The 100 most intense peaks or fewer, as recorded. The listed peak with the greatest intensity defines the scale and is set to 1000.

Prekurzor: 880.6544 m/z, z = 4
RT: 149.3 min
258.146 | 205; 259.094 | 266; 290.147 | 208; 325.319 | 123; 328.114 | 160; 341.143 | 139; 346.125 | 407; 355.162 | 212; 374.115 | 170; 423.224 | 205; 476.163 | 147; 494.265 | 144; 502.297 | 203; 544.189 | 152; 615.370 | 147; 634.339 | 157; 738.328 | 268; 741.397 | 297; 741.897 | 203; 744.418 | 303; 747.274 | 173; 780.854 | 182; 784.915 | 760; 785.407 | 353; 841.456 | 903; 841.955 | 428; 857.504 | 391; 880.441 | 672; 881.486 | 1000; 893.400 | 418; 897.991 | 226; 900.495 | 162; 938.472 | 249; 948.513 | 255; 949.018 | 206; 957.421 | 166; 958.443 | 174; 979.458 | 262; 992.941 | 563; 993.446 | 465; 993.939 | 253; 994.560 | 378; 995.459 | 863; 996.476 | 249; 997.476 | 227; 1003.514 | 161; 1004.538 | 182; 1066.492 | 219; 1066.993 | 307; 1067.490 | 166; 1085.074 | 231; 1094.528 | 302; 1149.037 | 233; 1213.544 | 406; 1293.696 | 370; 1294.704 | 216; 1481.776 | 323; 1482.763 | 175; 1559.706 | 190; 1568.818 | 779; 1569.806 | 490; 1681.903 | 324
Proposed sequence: GFK[Carbamidomethyl]MLVDGEC[Carbamidomethyl]DHLPEQAFYMVGSIDEAFEK, 35%; alternatively other, 65%
Peaks accounted for:
m/z 995.459: y9
m/z 992.941: b17++
m/z 993.446: b17++ iso1
m/z 893.400: b15++
m/z 1213.544: b20++
m/z 1066.993: b18++ iso1
m/z 1094.528: y10
m/z 738.328: y6
m/z 993.939: b17++ iso2
m/z 1066.492: b18++
m/z 355.162: int(PEQ)
m/z 423.224: y3
m/z 258.146: y2-H2O
m/z 1559.706: b13
m/z 957.421: b16++
m/z 1067.490: b18++ iso2
m/z 634.339: b5
m/z 494.265: y4

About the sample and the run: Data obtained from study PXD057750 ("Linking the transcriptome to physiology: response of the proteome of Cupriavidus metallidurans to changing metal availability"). Organism: Cupriavidus metallidurans CH34. Sample conditions: medium: Tris-buffered mineral salt medium with sodium gluconate. Digestion was done with trypsin. Spectra from Orbitrap Exploris 480, fragmentation method HCD.